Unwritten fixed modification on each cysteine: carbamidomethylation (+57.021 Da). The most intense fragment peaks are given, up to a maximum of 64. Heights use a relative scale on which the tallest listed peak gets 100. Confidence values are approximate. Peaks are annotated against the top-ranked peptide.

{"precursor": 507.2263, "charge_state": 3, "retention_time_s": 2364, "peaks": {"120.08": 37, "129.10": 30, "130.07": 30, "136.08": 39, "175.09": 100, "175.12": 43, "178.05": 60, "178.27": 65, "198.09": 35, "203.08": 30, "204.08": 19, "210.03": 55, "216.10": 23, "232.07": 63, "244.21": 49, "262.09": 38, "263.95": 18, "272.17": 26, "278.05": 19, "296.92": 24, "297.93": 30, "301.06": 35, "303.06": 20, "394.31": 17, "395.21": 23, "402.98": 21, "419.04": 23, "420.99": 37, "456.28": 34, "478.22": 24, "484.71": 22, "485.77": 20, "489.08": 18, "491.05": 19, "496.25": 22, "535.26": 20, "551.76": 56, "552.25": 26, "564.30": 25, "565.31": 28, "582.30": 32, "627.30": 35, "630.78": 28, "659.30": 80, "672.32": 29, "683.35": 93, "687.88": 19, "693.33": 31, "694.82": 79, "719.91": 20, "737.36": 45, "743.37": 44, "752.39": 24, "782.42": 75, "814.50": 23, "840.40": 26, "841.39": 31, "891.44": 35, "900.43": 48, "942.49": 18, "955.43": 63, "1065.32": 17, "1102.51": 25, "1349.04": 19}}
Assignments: 175.12 = y1 +R, 564.30 = y4 +NM(+15.99)K, 693.33 = y5 +E, 840.40 = y6 +F, 955.43 = y7 +D, 478.22 = y7++, 1102.51 = y8 +F, 551.76 = y8++, 630.78 = y10++ +SA, 659.30 = y11++ +G, 694.82 = y12++ +A, 203.08 = b2 +MA, 891.44 = y7-CH4SO, 627.30 = y11-CH4SO++, 175.09 = a2, 198.09 = int. AGS-H2O, 216.10 = int. AGS, 120.08 = immonium F
First choice: MAGSAFDFENM(+15.99)KR
Estimated probability: 0.99
Other contenders: none close
Modified residues: oxidation on M11
Molecular formula: C64H98N18O21S2
Theoretical neutral mass: 1518.6595 Da
Bond coverage: 9 of 12
Protein's organism: Mus musculus

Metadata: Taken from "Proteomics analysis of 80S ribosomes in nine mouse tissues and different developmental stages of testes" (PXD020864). The sample is from Mus musculus. The sample: material: brain; time: adult; extract: 80S ribosome (monosome) proteins. Protease used: trypsin. How were the spectra acquired? On Orbitrap Fusion Lumos, using HCD.